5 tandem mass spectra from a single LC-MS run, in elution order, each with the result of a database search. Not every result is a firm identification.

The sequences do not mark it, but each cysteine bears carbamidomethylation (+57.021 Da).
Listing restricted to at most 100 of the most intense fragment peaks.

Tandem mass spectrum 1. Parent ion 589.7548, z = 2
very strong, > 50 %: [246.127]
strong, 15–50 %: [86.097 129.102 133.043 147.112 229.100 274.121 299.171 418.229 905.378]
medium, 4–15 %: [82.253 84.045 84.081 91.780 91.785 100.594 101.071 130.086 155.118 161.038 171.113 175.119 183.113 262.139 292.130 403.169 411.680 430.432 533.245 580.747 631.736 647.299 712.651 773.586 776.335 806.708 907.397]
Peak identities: 147.112 is y1 +K, 262.139 is y2 +D, 418.229 is y4 +GV, 647.299 is y6 +NN(+0.98), 776.335 is y7 +E, 905.378 is y8 +E, 274.121 is b2 +CL, 129.102 is y1-H2O, 130.086 is y1-NH3, 133.043 is a1, 246.127 is a2, 580.747 is p-H2O^2, 84.045 is imm. E-H2O, 84.081 is imm. K-NH3, 86.097 is imm. L/I
Ranking: {"CLEENN(+0.98)GVDK": "95%"}
Theoretical neutral mass: 1177.4921 Da
Matched intensity: 63%
Neutral mass: 1177.495 Da

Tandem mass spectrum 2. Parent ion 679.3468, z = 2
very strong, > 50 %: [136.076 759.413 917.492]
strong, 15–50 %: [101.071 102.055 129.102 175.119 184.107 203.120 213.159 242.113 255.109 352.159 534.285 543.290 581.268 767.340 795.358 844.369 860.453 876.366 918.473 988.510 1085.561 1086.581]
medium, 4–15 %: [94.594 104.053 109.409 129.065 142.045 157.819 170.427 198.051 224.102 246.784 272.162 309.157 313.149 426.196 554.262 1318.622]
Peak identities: 175.119 is y1 +R, 759.413 is y7, 860.453 is y8 +T, 917.492 is y9 +G, 988.510 is y10 +A, 1085.561 is y11 +P, 543.290 is y11^2, 129.065 is b2 +GA, 534.285 is y11-H2O^2, 255.109 is b4-H2O, 352.159 is b5-H2O, 581.268 is b8-H2O, 101.071 is a2, 224.102 is internal-SGP-H2O, 242.113 is internal-SGP, 313.149 is internal-ASGP
Ranking: {"GASGPAGTP(+15.99)GLFGPR": "65%"}
Neutral mass: 1356.679 Da

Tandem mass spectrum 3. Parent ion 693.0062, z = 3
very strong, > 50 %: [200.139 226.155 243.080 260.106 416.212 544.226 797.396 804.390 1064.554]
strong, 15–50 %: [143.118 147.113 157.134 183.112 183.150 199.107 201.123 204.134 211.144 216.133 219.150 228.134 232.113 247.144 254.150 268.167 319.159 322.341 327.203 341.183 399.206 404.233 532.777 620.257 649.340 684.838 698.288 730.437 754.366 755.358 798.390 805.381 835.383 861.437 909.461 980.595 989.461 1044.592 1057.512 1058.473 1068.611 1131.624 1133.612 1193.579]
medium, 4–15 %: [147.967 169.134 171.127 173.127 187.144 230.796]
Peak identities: 147.113 is y1 +K, 204.134 is y2 +G, 319.159 is y3 +N(+0.98), 416.212 is y4 +P, 797.396 is y7 +PFH, 399.206 is y7^2, 1064.554 is y10 +PGL, 532.777 is y10^2, 804.390 is y15^2, 909.461 is y17^2 +PL, 989.461 is y18^2 +C, 260.106 is b2 +VC, 232.113 is a2, 268.167 is internal-PGL, 544.226 is internal-PTTED
Ranking: {"VCPLPTTEDPGLPFHPN(+0.98)GK": "98%"}
Theoretical neutral mass: 2075.9986 Da
Matched intensity: 38%
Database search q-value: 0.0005
Neutral mass: 2075.997 Da

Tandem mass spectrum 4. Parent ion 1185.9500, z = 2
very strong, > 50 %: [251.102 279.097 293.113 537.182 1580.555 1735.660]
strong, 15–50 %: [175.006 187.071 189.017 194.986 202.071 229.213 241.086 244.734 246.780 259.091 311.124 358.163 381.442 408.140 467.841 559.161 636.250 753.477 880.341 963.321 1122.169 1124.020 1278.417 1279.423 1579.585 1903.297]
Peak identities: 311.124 is y2 +EY, 963.321 is y8, 1278.417 is y11 +EGE, 1735.660 is y16, 279.097 is b2 +DY, 408.140 is b3 +E, 537.182 is b4 +E, 636.250 is b5 +V, 293.113 is y2-H2O, 251.102 is a2, 187.071 is internal-EG, 259.091 is internal-EE, 358.163 is internal-EEV, 1279.423 is y11 isotope
Ranking: {"DYEEVGVDSVEGEGEEEGEEY with a sodium ion in place of a proton (+21.982 Da) (unlocalised)": "40%"}
Neutral mass: 2369.885 Da

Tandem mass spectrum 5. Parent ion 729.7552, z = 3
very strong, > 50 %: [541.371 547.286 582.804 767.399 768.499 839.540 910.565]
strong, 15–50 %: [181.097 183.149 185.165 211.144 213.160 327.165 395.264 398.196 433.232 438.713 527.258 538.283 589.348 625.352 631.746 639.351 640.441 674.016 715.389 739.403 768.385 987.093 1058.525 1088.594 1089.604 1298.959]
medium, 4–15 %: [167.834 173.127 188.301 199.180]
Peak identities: 541.371 is y5, 640.441 is y6 +V, 768.499 is y8 +GA, 839.540 is y9 +A, 910.565 is y10 +A, 767.399 is b7, 547.286 is b10^2 +PTQ, 582.804 is b11^2 +A, 639.351 is b12^2 +L, 538.283 is b10-H2O^2, 183.149 is internal-PI-CO, 185.165 is internal-VL-CO, 211.144 is internal-PI, 213.160 is internal-VL, 327.165 is internal-PTQ, 395.264 is internal-PILA
Ranking: {"PGRDVLEPTQALAAGAVPILAK": "90%"}
Theoretical neutral mass: 2186.2423 Da
Matched intensity: 65%
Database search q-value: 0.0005
Neutral mass: 2186.244 Da

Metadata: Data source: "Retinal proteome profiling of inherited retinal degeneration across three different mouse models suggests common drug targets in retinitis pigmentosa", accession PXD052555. The origin of the sample is Mus musculus. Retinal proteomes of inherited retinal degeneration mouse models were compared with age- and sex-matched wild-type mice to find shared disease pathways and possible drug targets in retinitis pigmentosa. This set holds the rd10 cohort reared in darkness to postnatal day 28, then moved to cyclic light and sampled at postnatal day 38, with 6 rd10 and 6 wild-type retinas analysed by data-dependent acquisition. The sample: material: retina; genotype: Pde6b rd10 homozygous; health: retinitis pigmentosa model; time: postnatal day 38; setting: dark rearing to postnatal day 28, then cyclic light rearing for 9 days; sex: male. Proteins were subjected to digestion with trypsin. Spectra were recorded on Q Exactive using HCD fragmentation.